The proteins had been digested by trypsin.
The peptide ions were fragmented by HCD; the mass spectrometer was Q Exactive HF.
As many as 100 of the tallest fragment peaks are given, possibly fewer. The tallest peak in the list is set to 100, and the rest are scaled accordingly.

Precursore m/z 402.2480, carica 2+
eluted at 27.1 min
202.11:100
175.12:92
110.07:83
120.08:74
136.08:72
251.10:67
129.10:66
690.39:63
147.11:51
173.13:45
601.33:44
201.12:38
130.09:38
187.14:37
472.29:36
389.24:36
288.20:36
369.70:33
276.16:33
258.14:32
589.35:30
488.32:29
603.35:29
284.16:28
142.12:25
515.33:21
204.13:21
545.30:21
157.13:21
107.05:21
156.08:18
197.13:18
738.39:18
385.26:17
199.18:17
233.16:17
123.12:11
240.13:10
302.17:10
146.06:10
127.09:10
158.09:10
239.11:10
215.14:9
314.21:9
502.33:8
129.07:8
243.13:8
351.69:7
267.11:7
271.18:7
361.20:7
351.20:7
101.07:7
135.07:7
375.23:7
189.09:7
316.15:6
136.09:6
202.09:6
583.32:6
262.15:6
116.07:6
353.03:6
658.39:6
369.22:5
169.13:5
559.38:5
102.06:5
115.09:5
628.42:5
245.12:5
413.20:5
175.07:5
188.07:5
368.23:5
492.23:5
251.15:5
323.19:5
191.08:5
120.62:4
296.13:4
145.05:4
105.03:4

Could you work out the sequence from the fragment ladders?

The precursor ion at m/z 402.2480 carries charge 2+, so its neutral mass is 802.481 Da.

Start at 19.018 (water plus a proton) and follow the y series from the C-terminus:
y1 147.11: +128.09 = K
y2 276.16: +129.05 = E
y3 389.24: +113.08 = L/I
y4 502.33: +113.09 = L/I
y5 589.35: +87.02 = S
From the last y ion to the whole peptide (MH+): 214.14 = a gap that may be L/I + T (this step gives no order)

b series, read from the N-terminus, beginning at a proton (1.007):
b2 215.14: +214.13 = a gap that may be L/I + T (this step gives no order)
b3 302.17: +87.03 = S

Putting the steps together: <214.13>SLLEK. This is not a full sequence. L = Leu or Ile.

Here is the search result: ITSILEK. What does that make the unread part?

IT weighs 214.132, for the gap of 214.13.
The peptide's calculated mass is 802.480 Da.

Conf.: 99%
Fragment matches:
ion	m/z
Imm-E	102.06
y1-H2O	129.10
y1-NH3	130.09
y1	147.11
a2	187.14
b2-H2O	197.13
b2	215.14
y2-H2O	258.14
y2	276.16
b3-H2O	284.16
b3	302.17
SIL internal	314.21
y3	389.24
y4	502.33
y5	589.35